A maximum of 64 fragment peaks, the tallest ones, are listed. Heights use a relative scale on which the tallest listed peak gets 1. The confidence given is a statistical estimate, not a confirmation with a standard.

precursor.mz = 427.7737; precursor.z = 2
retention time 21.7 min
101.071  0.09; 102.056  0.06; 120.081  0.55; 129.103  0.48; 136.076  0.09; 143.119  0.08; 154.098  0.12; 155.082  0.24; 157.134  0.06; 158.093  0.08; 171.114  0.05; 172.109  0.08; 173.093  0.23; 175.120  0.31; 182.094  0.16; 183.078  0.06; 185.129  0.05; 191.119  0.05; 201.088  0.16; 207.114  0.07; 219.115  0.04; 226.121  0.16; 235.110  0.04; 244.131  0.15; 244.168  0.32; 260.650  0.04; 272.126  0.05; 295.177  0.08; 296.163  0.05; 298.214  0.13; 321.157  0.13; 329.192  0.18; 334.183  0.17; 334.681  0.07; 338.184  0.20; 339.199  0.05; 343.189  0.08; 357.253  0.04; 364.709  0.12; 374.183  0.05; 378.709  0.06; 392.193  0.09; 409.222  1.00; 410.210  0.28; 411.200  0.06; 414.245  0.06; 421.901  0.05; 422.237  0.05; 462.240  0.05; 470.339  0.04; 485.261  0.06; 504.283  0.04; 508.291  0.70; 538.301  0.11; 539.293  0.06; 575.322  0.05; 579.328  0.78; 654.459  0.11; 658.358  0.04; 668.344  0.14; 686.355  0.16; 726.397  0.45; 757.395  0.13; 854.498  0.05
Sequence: AEALLIPK
Match confidence: 90%
PTMs: none; Precursor error: +6.5 ppm; Matched intensity: 17%; Bonds covered: 5 of 7; Protein: Glycosyl transferase (C3Y92_14520, A0A4P6HMF7); Measured neutral mass: 853.533 Da; Order taken from the database: A1-E2, P7-K8
Ion assignments:
102.056 imm(E)
129.103 y1-H2O
173.093 a2
183.078 b2-H2O
201.088 b2
244.131 a3
244.168 y2
272.126 b3
357.253 y3
470.339 y4
654.459 y6
Looks chimeric with: QALDKFAVAYR (3+, m/z 427.91): y1 175.120, y2 338.184, y3 409.222, y4 508.291, y5 579.328, y6 726.397, y7 854.498

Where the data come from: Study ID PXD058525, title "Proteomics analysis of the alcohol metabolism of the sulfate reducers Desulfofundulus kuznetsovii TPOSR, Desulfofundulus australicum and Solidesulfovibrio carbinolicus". Enzyme used for proteolysis: trypsin. For these measurements the instrument was Orbitrap Exploris 480 and fragmentation was done by HCD.